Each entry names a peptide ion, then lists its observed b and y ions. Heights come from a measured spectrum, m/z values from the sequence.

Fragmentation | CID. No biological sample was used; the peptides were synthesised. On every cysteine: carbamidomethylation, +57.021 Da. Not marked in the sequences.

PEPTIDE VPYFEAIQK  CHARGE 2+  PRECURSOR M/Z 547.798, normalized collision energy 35
197.128 (Intensität 3) = b2
360.192 (Intensität 2) = b3
388.255 (Intensität 1) = y3
449.737 (Intensität 9) = y7^2+
459.293 (Intensität 3) = y4
498.263 (Intensität 100) = y8^2+
507.260 (Intensität 2) = b4
588.335 (Intensität 8) = y5
636.303 (Intensität 1) = b5
707.340 (Intensität 2) = b6
735.404 (Intensität 14) = y6
820.424 (Intensität 2) = b7
898.467 (Intensität 19) = y7
948.483 (Intensität 2) = b8
995.520 (Intensität 5) = y8

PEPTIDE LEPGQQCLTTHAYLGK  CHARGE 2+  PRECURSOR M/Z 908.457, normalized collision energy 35
317.218 (Intensität 1) = y3
480.282 (Intensität 3) = y4
551.319 (Intensität 3) = y5
688.378 (Intensität 3) = y6
787.393 (Intensität 100) = y14^2+
890.473 (Intensität 9) = y8
1003.557 (Intensität 3) = y9
1163.588 (Intensität 4) = y10
1291.646 (Intensität 3) = y11
1573.779 (Intensität 1) = y14

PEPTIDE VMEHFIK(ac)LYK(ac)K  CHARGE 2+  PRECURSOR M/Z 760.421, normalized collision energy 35
231.116 (Intensität 1) = b2
317.218 (Intensität 27) = y2
322.647 (Intensität 1) = b5^2+
360.159 (Intensität 4) = b3
382.239 (Intensität 1) = y5^2+
438.781 (Intensität 2) = y6^2+
464.241 (Intensität 6) = b7^2+
480.282 (Intensität 44) = y3
497.218 (Intensität 23) = b4
512.315 (Intensität 7) = y7^2+
580.845 (Intensität 78) = y8^2+
593.366 (Intensität 42) = y4
602.315 (Intensität 13) = b9^2+
644.286 (Intensität 55) = b5
645.366 (Intensität 47) = y9^2+
687.368 (Intensität 11) = b10^2+
710.886 (Intensität 35) = y10^2+
763.471 (Intensität 2) = y5
876.555 (Intensität 83) = y6
927.476 (Intensität 48) = b7
1023.624 (Intensität 100) = y7
1040.560 (Intensität 55) = b8
1160.683 (Intensität 26) = y8
1203.623 (Intensität 48) = b9
1289.725 (Intensität 17) = y9
1373.729 (Intensität 39) = b10

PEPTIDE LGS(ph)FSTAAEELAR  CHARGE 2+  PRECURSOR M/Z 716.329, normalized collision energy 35
246.156 (Intensität 8) = y2
338.111 (Intensität 6) = b3
359.240 (Intensität 21) = y3
380.203 (Intensität 2) = y7^2+
430.727 (Intensität 1) = y8^2+
474.243 (Intensität 16) = y9^2+
488.283 (Intensität 27) = y4
547.777 (Intensität 3) = y10^2+
572.212 (Intensität 2) = b5
617.325 (Intensität 34) = y5
631.277 (Intensität 4) = y11^2+
673.259 (Intensität 4) = b6
688.362 (Intensität 100) = y6
744.296 (Intensität 1) = b7
759.400 (Intensität 37) = y7
815.333 (Intensität 1) = b8
860.447 (Intensität 34) = y8
944.376 (Intensität 2) = b9
947.479 (Intensität 40) = y9
1073.419 (Intensität 3) = b10
1094.548 (Intensität 11) = y10
1186.503 (Intensität 3) = b11
1257.540 (Intensität 4) = b12

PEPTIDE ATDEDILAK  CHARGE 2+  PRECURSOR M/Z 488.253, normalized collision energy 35
147.113 (Intensität 2) = y1
173.092 (Intensität 17) = b2
218.150 (Intensität 7) = y2
288.119 (Intensität 3) = b3
331.234 (Intensität 8) = y3
402.211 (Intensität 4) = y7^2+
417.162 (Intensität 4) = b4
444.318 (Intensität 5) = y4
452.735 (Intensität 21) = y8^2+
532.189 (Intensität 3) = b5
559.345 (Intensität 10) = y5
645.273 (Intensität 4) = b6
688.388 (Intensität 15) = y6
758.357 (Intensität 8) = b7
803.415 (Intensität 100) = y7
829.394 (Intensität 6) = b8
904.462 (Intensität 3) = y8

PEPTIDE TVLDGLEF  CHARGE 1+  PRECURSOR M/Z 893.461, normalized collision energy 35
295.129 (Intensität 3) = y2
429.234 (Intensität 7) = b4
465.234 (Intensität 5) = y4
486.256 (Intensität 10) = b5
580.261 (Intensität 13) = y5
599.340 (Intensität 58) = b6
693.345 (Intensität 72) = y6
728.383 (Intensität 100) = b7

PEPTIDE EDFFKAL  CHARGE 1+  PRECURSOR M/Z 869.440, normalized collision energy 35
331.234 (Intensität 8) = y3
392.145 (Intensität 17) = b3
478.302 (Intensität 5) = y4
539.214 (Intensität 23) = b4
625.371 (Intensität 22) = y5
667.309 (Intensität 26) = b5
738.346 (Intensität 100) = b6
740.398 (Intensität 7) = y6

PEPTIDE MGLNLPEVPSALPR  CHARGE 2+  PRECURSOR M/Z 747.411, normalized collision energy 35
272.172 (Intensität 2) = y2
370.227 (Intensität 2) = y7^2+
385.256 (Intensität 2) = y3
416.196 (Intensität 4) = b4
483.274 (Intensität 3) = y9^2+
529.280 (Intensität 24) = b5
640.378 (Intensität 28) = y6
653.380 (Intensität 1) = y12^2+
739.446 (Intensität 4) = y7
854.444 (Intensität 14) = b8
868.489 (Intensität 2) = y8
965.541 (Intensität 100) = y9
1078.625 (Intensität 6) = y10
1109.566 (Intensität 2) = b11
1192.668 (Intensität 2) = y11
1222.650 (Intensität 4) = b12
1319.703 (Intensität 1) = b13

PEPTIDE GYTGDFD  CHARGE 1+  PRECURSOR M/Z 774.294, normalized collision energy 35
281.113 (Intensität 5) = y2
322.140 (Intensität 2) = b3
379.161 (Intensität 2) = b4
396.140 (Intensität 2) = y3
453.162 (Intensität 5) = y4
494.188 (Intensität 27) = b5
554.209 (Intensität 60) = y5
641.257 (Intensität 100) = b6

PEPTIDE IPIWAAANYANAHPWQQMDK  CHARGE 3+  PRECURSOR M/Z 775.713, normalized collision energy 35
324.228 (Intensität 3) = b3
466.718 (Intensität 2) = y7^2+
510.307 (Intensität 4) = b4
521.239 (Intensität 1) = y4
535.248 (Intensität 2) = y8^2+
581.345 (Intensität 4) = b5
627.788 (Intensität 4) = y10^2+
649.297 (Intensität 1) = y5
652.382 (Intensität 3) = b6
663.306 (Intensität 5) = y11^2+
697.354 (Intensität 10) = b13^2+
723.419 (Intensität 3) = b7
744.838 (Intensität 10) = y12^2+
745.881 (Intensität 2) = b14^2+
801.860 (Intensität 12) = y13^2+
835.377 (Intensität 2) = y6
837.462 (Intensität 31) = b8
838.920 (Intensität 5) = b15^2+
872.897 (Intensität 45) = y15^2+
908.415 (Intensität 67) = y16^2+
932.429 (Intensität 21) = y7
966.979 (Intensität 2) = b17^2+
1000.525 (Intensität 4) = b9
1001.455 (Intensität 100) = y17^2+
1032.499 (Intensität 2) = b18^2+
1057.997 (Intensität 41) = y18^2+
1069.488 (Intensität 6) = y8
1071.562 (Intensität 3) = b10
1090.013 (Intensität 6) = b19^2+
1106.523 (Intensität 7) = y19^2+
1140.526 (Intensität 1) = y9
1254.568 (Intensität 2) = y10
1256.642 (Intensität 3) = b12

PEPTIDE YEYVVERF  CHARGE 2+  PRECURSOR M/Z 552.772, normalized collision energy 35
166.086 (Intensität 12) = y1
275.653 (Intensität 2) = y4^2+
293.113 (Intensität 7) = b2
322.187 (Intensität 26) = y2
325.187 (Intensität 1) = y5^2+
406.719 (Intensität 3) = y6^2+
451.230 (Intensität 58) = y3
456.177 (Intensität 22) = b3
470.232 (Intensität 100) = b7^2+
471.240 (Intensität 3) = y7^2+
654.313 (Intensität 27) = b5
783.356 (Intensität 9) = b6
939.457 (Intensität 48) = b7

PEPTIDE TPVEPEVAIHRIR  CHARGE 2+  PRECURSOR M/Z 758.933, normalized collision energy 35
427.219 (Intensität 14) = b4
432.780 (Intensität 11) = y7^2+
444.304 (Intensität 7) = y3
537.285 (Intensität 11) = b10^2+
545.828 (Intensität 100) = y9^2+
581.363 (Intensität 7) = y4
610.349 (Intensität 11) = y10^2+
653.314 (Intensität 7) = b6
659.883 (Intensität 14) = y11^2+
694.447 (Intensität 4) = y5
708.410 (Intensität 18) = y12^2+
864.553 (Intensität 18) = y7
1073.563 (Intensität 32) = b10
1090.648 (Intensität 18) = y9
1342.748 (Intensität 11) = b12